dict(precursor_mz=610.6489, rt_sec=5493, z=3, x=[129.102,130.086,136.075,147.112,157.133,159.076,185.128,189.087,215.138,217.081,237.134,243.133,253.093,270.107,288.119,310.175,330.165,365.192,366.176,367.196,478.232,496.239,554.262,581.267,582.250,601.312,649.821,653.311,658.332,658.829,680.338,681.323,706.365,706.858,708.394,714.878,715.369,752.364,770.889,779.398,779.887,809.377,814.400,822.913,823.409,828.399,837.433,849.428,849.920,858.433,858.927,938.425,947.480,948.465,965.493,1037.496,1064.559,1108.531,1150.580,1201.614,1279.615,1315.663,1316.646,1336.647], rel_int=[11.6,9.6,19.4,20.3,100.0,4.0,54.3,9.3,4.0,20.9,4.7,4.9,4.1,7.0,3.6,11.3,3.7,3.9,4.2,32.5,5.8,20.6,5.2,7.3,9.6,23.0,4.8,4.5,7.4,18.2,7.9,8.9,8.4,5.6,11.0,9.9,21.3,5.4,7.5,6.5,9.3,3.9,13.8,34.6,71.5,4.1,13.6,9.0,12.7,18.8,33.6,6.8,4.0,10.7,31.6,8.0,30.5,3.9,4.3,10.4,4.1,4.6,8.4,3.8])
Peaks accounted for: y1 = 147.112, y2 = 310.175, y3 = 367.196, y4 = 496.239, y6 = 708.394, y7 = 837.433, y8 = 965.493, y9 = 1064.559, y10 = 1201.614, y10 2+ = 601.312, y11 = 1316.646, y11 2+ = 658.829, y12 2+ = 715.369, y13 2+ = 779.887, y14 2+ = 823.409, y15 2+ = 858.927, b2 = 185.128, y1-H2O = 129.102, y1-NH3 = 130.086, y4-H2O = 478.232, y8-H2O = 947.480, y8-NH3 = 948.465, y11-H2O 2+ = 649.821, y12-H2O 2+ = 706.365, y12-NH3 2+ = 706.858, y13-H2O 2+ = 770.889, y14-H2O 2+ = 814.400, y15-H2O 2+ = 849.920, b14-NH3 2+ = 752.364, a2 = 157.133, internal AS = 159.076, internal SE-CO = 189.087, internal EL-CO = 215.138, internal SE = 217.081, internal HV = 237.134, internal EL = 243.133, internal DH = 253.093, internal ASE-H2O = 270.107, internal ASE = 288.119, internal SEL = 330.165, internal HVQ = 365.192, internal LDH = 366.176, imm(Y) = 136.075
Top candidate: LASELDHVQEVLEGYK, near certain
PTMs: none
Formula: C81H128N20O28
Calculated mass: 1828.9207 Da
Bonds covered: 14 of 15
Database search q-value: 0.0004
Observed mass: 1828.925 Da
Order taken from the database: V11-L12

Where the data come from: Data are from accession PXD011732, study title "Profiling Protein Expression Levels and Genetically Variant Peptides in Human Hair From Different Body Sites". Sample species: Homo sapiens. enzyme=trypsin. The fragmentation method was HCD, and the measurements were made on Q Exactive.